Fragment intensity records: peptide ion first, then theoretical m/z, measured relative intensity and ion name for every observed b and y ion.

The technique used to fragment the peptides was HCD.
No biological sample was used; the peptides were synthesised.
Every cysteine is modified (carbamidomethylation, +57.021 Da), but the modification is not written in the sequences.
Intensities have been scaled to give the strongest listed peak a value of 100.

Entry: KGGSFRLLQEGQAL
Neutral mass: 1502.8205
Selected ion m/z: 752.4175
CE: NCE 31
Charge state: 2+
Peak m/z	Intensity	annotation
1375.73	17	y13
1372.73	1	b13
1318.71	4	y12
1301.70	8	b12
1261.69	1	y11
1174.66	10	y10
1173.64	15	b11
1116.62	15	b10
1027.59	2	y9
987.57	17	b9
859.51	19	b8
758.40	1	y7
746.43	6	b7
686.87	75	b13^2
651.35	100	b12^2
645.32	5	y6
633.35	7	b6
631.35	3	y11^2
587.83	11	y10^2
587.32	22	b11^2
558.81	20	b10^2
517.26	4	y5
494.29	9	b9^2
477.25	1	b5
430.26	2	b8^2
388.22	3	y4
331.20	3	y3
330.18	1	b4
243.15	1	b3
203.14	15	y2
186.12	4	b2
132.10	8	y1
$$$$

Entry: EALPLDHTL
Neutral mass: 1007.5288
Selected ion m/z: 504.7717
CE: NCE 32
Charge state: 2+
Peak m/z	Intensity	annotation
808.46	7	y7
695.37	100	y6
598.32	13	y5
485.24	13	y4
370.21	15	y3
348.19	57	y6^2
314.17	4	b3
233.15	7	y2
201.09	59	b2
132.10	12	y1
$$$$

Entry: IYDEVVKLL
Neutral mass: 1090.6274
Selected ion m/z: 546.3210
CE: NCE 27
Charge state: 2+
Peak m/z	Intensity	annotation
978.55	39	y8
960.54	21	b8
847.46	16	b7
815.49	100	y7
719.36	15	b6
700.46	16	y6
620.29	11	b5
571.42	13	y5
521.22	7	b4
489.78	6	y8^2
480.77	4	b8^2
472.35	18	y4
424.23	2	b7^2
392.18	13	b3
373.28	24	y3
277.15	39	b2
245.19	10	y2
132.10	18	y1
$$$$

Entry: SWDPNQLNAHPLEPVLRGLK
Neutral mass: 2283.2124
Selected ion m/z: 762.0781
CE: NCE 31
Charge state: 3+
Peak m/z	Intensity	annotation
1443.84	4	y13
1329.80	2	y12
1258.76	4	y11
1121.70	25	y10
1006.06	45	y18^2
948.54	100	y17^2
911.57	4	y8
900.02	11	y16^2
843.00	6	y15^2
782.52	16	y7
778.97	8	y14^2
722.43	7	y13^2
629.89	2	y11^2
561.36	10	y10^2
473.32	2	y4
391.77	3	y7^2
389.15	19	b3
274.12	33	b2
147.11	6	y1
$$$$

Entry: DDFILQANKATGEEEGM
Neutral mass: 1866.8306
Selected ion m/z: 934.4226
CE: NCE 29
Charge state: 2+
Peak m/z	Intensity	annotation
1532.72	1	b14
1403.68	3	b13
1377.63	10	y13
1274.64	2	b12
1264.55	10	y12
1217.62	11	b11
1136.49	21	y11
1116.57	13	b10
1065.45	13	y10
1045.53	2	b9
951.41	7	y9
917.44	3	b8
859.90	1	b16^2
831.39	1	b15^2
823.31	5	y8
803.39	11	b7
766.86	1	b14^2
752.28	9	y7
745.86	1	y14^2
732.36	7	b6
702.34	2	b13^2
689.32	1	y13^2
651.23	4	y6
637.82	1	b12^2
609.31	2	b11^2
604.30	18	b5
594.21	1	y5
523.27	1	b9^2
491.21	56	b4
465.16	7	y4
378.13	100	b3
336.12	8	y3
231.06	9	b2
207.08	17	y2
150.06	16	y1
$$$$